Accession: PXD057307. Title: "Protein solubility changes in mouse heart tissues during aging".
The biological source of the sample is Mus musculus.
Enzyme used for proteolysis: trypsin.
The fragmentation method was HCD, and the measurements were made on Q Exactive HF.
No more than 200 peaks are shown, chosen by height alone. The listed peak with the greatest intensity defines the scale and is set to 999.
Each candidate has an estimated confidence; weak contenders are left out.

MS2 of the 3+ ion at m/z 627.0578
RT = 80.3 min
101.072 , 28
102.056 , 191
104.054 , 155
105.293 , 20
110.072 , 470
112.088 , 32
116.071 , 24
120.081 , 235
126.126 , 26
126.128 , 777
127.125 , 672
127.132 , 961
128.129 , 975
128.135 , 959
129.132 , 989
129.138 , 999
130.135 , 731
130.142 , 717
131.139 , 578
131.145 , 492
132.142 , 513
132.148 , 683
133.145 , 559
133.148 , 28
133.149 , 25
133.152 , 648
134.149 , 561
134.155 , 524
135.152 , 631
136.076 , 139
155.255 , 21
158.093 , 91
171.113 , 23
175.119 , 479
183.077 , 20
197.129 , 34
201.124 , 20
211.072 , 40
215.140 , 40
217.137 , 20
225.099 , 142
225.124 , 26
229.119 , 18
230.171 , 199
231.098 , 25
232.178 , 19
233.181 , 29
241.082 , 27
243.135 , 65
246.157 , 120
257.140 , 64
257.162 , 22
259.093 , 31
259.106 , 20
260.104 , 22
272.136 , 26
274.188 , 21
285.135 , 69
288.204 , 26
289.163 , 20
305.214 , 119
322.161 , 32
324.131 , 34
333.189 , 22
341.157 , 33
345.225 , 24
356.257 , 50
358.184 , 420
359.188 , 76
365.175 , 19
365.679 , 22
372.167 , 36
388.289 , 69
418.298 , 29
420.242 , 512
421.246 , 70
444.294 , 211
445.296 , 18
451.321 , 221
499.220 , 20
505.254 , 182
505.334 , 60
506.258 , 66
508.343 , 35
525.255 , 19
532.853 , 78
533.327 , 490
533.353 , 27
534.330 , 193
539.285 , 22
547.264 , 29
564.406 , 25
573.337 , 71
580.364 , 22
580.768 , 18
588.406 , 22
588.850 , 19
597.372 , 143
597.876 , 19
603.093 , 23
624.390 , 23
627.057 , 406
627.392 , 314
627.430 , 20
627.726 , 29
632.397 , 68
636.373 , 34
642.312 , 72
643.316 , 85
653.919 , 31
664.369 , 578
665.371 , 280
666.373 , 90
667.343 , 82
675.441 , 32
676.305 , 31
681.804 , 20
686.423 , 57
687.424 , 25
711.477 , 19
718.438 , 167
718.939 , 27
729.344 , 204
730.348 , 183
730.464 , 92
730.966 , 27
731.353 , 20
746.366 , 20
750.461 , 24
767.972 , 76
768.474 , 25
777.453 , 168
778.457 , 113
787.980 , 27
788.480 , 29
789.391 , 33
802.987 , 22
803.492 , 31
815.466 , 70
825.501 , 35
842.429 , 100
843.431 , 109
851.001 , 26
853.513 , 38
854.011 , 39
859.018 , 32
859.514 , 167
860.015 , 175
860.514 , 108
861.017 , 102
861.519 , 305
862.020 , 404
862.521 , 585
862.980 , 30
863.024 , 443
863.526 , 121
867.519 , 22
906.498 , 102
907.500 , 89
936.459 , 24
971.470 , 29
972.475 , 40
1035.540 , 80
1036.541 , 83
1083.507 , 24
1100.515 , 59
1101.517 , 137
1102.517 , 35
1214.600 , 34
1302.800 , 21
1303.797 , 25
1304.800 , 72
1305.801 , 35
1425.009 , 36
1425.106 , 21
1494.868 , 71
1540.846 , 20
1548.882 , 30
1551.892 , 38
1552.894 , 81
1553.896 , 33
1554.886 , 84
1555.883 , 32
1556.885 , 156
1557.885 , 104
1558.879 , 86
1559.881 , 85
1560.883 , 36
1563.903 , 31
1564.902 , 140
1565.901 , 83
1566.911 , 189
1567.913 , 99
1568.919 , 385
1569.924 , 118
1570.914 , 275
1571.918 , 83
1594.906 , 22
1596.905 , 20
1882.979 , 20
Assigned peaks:
y1 175.119
y2 274.188
y3 345.225
y4 444.294
y5 573.337
y6 686.423
y7 815.466
y8++ 624.390
y10++ 730.464
b1 420.242
b2 533.327
b3 632.397
b4++ 532.853
b5++ 597.372
b6++ 653.919
b7++ 718.438
b8++ 767.972
b9++ 803.492
y1-NH3 158.093
y2-NH3 257.162
a2 505.334
p+++ 627.057
internal K[TMTpro]EL 675.441
imm E 102.056
imm R-NH3 112.088
intact tag 305.214
reporter ion 126.126
reporter ion 126.128
reporter ion 127.125
reporter ion 127.132
reporter ion 128.129
reporter ion 128.135
reporter ion 129.132
reporter ion 129.138
reporter ion 130.135
reporter ion 130.142
reporter ion 131.139
reporter ion 131.145
reporter ion 132.142
reporter ion 132.148
reporter ion 133.145
reporter ion 133.148
reporter ion 133.149
reporter ion 133.152
reporter ion 134.149
reporter ion 134.155
reporter ion 135.152
b1 13C 421.246
y4 13C 445.296
b4++ 13C 533.353
b2 13C 534.330
b5++ 13C 597.876
p+++ 13C 627.392
p+++ 13C2 627.726
y6 13C 687.424
b7++ 13C 718.939
y10++ 13C 730.966
b8++ 13C 768.474
Candidates: {"[TMTpro]-DIVK[TMTpro]ELEVAVR": 0.99}
Modifications: a TMTpro tag on the N-terminus and a TMTpro tag on K4; Monoisotopic mass: 1878.1435 Da; Precursor mass error: +4.3 ppm; Intensity explained: 59%; Backbone bonds with an ion: 10 of 10; Species: Mus musculus; Measured neutral mass: 1878.152 Da